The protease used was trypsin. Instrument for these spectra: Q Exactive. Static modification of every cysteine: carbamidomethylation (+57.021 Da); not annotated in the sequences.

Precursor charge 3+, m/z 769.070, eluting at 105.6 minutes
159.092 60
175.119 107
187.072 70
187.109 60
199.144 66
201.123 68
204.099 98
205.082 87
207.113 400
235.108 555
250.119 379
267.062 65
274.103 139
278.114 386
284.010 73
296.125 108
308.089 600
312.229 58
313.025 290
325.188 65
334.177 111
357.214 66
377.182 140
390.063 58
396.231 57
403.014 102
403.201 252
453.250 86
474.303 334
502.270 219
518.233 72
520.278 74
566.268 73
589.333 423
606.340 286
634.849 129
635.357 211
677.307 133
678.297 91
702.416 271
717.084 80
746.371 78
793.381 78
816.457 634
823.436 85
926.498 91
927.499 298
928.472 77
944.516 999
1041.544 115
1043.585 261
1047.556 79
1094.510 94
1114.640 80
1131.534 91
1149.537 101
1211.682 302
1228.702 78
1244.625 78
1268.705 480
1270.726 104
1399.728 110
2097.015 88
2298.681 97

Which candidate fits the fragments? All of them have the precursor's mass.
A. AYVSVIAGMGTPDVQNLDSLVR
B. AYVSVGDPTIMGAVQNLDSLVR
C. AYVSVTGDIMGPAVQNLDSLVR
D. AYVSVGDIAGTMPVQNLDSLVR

Select C (AYVSVTGDIMGPAVQNLDSLVR).

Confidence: confident, 99%
Identified fragments: 944.516 [y8], 816.457 [y7], 235.108 [b2], 1268.705 [y12], 589.333 [y5], 207.113 [a2], 474.303 [y4], 1211.682 [y11], 927.499 [y8-NH3], 606.340 [y11++], 702.416 [y6], 1043.585 [y9], 403.201 [b4-H2O], 502.270 [b5-H2O], 274.103 [int TGD], 634.849 [y12++], 334.177 [b3], 1399.728 [y13], 175.119 [y1], 1094.510 [b11], 926.498 [y8-H2O], 793.381 [b8], 520.278 [b5], 201.123 [int VT], 325.188 [int GPAV], 187.109 [int VS]